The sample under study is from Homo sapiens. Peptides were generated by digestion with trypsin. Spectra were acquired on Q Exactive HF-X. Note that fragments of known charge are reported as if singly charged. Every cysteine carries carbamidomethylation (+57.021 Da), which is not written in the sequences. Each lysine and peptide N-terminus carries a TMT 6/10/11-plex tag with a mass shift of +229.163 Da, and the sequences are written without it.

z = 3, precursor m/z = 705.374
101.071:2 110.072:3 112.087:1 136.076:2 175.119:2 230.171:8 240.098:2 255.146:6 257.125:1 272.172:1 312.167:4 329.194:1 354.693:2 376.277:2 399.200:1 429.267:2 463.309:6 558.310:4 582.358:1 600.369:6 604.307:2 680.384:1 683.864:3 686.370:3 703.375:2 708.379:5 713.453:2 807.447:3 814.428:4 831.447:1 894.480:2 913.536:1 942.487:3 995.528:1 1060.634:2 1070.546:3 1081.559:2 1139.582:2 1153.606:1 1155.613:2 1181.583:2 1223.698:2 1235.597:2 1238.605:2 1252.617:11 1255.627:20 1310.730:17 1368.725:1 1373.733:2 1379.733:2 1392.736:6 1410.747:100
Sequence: AQEQQQQMAELHSK - almost certain
Modified residues: only the fixed ones
Bonds covered: 11 of 13
From protein: Ribosome-binding protein 1 (RRBP1, Q9P2E9)
Location: 908-921
Protein's organism: Homo sapiens
What each peak is:
immonium Q	101.07
immonium H	110.07
whole tag	230.17
QQ internal	257.13
y1	376.28
b2	429.27
y2	463.31
b3	558.31
y3-H2O	582.36
y3	600.37
b4	686.37
y4	713.45
b5	814.43
y6	913.54
b6	942.49
b7	1070.55
y8-NH3	1155.61
y10-H2O	1410.75